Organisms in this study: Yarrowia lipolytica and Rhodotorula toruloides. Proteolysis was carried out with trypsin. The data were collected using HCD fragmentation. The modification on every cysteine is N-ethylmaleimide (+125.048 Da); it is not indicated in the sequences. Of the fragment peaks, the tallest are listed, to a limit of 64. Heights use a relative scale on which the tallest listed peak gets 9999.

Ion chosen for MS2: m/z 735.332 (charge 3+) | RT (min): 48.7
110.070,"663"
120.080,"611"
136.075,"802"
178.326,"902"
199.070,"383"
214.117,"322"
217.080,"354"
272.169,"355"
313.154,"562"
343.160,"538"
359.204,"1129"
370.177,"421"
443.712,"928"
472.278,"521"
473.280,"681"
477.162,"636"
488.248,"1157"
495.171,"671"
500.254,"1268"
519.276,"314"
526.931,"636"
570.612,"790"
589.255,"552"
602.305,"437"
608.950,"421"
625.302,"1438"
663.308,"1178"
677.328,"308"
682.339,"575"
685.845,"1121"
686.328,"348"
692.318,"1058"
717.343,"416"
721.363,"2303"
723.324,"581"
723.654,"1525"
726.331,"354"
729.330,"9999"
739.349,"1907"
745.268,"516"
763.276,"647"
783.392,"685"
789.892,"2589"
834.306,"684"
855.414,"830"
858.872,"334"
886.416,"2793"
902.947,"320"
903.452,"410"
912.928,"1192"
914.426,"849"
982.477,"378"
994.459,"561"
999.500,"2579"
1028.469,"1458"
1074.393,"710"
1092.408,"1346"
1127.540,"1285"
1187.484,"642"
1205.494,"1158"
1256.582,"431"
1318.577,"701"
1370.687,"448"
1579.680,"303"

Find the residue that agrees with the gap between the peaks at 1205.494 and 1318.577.
A gap of 113.083 fits leucine or isoleucine (L/I), residue mass 113.084.

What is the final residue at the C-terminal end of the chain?
R (arginine).

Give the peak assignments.
272.17 y2 | 359.20 y3 | 488.25 y4 | 625.30 y5 | 313.15 y5^2 | 739.35 y6 | 370.18 y6^2 | 886.42 y7 | 443.71 y7^2 | 999.50 y8 | 500.25 y8^2 | 1370.69 y12 | 685.85 y12^2 | 721.36 y13^2 | 789.89 y14^2 | 855.41 y15^2 | 912.93 y16^2 | 608.95 y16^3 | 994.46 y17^2 | 663.31 y17^3 | 692.32 y18^3 | 217.08 b2 | 495.17 b4 | 763.28 b6 | 834.31 b7 | 1092.41 b10 | 1205.49 b11 | 1318.58 b12 | 1579.68 b14 | 858.87 b15^2 | 982.48 y8-NH3 | 677.33 y12-NH3^2 | 199.07 b2-H2O | 477.16 b4-H2O | 745.27 b6-H2O | 1074.39 b10-H2O | 1187.48 b11-H2O | 729.33 prec-H2O^3 | 110.07 imm H | 120.08 imm F | 136.08 imm Y

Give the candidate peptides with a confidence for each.
- ESYDMHASNGILFNHESPR (0.99)